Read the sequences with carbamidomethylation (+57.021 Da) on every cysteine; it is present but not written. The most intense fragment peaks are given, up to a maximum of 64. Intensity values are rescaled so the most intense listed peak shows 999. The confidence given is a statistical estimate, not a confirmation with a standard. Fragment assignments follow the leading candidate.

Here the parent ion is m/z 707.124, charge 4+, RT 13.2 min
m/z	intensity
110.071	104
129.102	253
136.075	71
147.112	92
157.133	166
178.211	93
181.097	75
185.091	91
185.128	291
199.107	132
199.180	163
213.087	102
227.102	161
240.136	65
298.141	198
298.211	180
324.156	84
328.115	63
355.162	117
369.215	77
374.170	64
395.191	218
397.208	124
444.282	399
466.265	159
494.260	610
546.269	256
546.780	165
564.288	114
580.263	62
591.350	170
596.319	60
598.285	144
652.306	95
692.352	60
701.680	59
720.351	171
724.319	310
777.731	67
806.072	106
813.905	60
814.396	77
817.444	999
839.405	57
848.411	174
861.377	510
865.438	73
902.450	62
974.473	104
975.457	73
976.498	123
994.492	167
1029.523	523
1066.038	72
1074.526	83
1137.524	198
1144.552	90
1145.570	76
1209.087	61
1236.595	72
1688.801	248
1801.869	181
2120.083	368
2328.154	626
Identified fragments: 564.288 -> y5, 724.319 -> y6 +C, 861.377 -> y7 +H, 1137.524 -> y9 +YL, 1236.595 -> y10 +V, 1688.801 -> y14, 1801.869 -> y15 +L, 2328.154 -> y20, 185.128 -> b2 +LA, 298.211 -> b3 +I, 157.133 -> a2, 110.071 -> imm(H), 136.075 -> imm(Y)
Assignment: LAIISPTSQILHTDVVYLHCGQGFR (prob. 0.90)
Molecular formula: C127H201N35O36S
Theoretical neutral mass: 2824.4694 Da
Share of listed intensity explained: 28%
Bond coverage: 10 of 24
Observed mass: 2824.467 Da

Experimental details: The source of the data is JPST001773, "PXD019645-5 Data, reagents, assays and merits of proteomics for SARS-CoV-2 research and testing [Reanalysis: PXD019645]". The digesting enzyme was trypsin. Mass spectrometer: Orbitrap Fusion Lumos.